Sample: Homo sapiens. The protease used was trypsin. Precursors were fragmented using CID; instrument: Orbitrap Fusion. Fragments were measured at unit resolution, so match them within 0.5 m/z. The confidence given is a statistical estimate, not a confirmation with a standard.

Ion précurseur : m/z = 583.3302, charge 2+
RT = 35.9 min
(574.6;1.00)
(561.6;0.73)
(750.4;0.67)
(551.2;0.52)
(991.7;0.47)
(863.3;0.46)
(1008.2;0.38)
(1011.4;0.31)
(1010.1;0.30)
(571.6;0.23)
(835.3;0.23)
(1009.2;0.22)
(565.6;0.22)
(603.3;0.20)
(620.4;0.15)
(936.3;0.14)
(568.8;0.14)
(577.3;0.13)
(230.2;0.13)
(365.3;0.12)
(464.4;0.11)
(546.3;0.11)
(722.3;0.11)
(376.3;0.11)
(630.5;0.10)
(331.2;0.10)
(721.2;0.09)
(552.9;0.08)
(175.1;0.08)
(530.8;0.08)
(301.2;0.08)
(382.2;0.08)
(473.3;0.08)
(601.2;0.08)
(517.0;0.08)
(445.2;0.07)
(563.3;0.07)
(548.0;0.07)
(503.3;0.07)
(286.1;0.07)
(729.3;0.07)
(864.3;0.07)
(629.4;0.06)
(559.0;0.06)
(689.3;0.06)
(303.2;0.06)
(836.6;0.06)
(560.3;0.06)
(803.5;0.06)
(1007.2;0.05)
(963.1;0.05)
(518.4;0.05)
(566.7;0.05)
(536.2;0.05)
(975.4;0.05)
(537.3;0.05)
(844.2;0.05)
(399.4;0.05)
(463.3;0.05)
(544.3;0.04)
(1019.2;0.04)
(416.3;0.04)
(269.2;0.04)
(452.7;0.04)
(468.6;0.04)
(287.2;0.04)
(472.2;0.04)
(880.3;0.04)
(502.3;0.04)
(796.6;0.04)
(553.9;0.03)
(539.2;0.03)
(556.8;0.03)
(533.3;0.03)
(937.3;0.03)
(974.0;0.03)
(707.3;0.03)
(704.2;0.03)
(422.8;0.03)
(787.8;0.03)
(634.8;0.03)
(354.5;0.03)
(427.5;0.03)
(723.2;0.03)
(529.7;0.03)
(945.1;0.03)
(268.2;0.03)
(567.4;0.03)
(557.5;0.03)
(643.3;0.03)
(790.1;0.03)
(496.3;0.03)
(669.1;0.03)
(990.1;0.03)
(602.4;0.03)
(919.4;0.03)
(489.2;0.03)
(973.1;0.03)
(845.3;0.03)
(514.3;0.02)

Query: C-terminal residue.
Arginine, written R.

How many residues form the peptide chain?
The peptide is 8 residues long.

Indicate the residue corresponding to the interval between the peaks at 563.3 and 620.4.
The gap comes to 57.1. The residue that fits is glycine (G), residue mass 57.0.

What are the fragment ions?
y_1 = 175.1 | y_3 = 416.3 | y_4 = 563.3 | y_5 = 620.4 | y_6 = 721.2 | y_7 = 835.3 | b_1 = 331.2 | b_2 = 445.2 | b_3 = 546.3 | b_4 = 603.3 | b_5 = 750.4 | b_6 = 863.3 | b_7 = 991.7 | a_3 = 518.4 | precursor-H2O^2 = 574.6 | b_6 M+1 = 864.3

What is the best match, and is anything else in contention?
[+229.1629]-TNTGFLQR 0.99

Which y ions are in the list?
y1, y3, y4, y5, y6 and y7.

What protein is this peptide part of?
Intelectin-2 (ITLN2, Q8WWU7), residues 183 to 190.

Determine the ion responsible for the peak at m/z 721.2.
Ion: y_6. m/z: 721.2. Corresponds to the last 6 residues (TGFLQR), charge 1+.

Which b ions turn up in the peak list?
b1, b2, b3, b4, b5, b6 and b7.